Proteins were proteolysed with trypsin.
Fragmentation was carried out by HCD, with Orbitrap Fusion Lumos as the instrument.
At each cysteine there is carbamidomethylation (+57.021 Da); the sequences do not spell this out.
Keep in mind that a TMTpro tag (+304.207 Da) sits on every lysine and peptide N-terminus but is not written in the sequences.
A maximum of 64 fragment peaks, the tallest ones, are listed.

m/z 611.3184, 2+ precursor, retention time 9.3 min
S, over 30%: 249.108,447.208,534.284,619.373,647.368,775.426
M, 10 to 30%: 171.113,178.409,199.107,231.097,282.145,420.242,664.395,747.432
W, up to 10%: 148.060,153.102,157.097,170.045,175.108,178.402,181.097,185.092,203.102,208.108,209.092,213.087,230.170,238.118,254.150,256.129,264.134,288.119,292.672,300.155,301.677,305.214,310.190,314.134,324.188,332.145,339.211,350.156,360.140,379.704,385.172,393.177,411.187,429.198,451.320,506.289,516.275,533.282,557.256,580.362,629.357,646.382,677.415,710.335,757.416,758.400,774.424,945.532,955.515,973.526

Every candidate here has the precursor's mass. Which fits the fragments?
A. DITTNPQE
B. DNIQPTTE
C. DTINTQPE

Selected: B, DNIQPTTE. b and y ions matched in the spectrum: 2 for A, 9 for B and 2 for C.

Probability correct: 99%
Fragment matches: 148.060 y1; 171.113 PT-CO internal; 175.108 TT-CO internal; 181.097 PT-H2O internal; 185.092 TT-H2O internal; 199.107 PT internal; 203.102 TT internal; 231.097 y2-H2O; 249.108 y2; 282.145 PTT-H2O internal; 300.155 PTT internal; 305.214 whole tag; 332.145 y3-H2O; 350.156 y3; 420.242 b1; 429.198 y4-H2O; 447.208 y4; 506.289 a2; 516.275 b2-H2O; 534.284 b2; 557.256 y5-H2O; 619.373 a3; 629.357 b3-H2O; 647.368 b3; 747.432 a4; 757.416 b4-H2O; 758.400 b4-NH3; 775.426 b4; 945.532 a6; 955.515 b6-H2O; 973.526 b6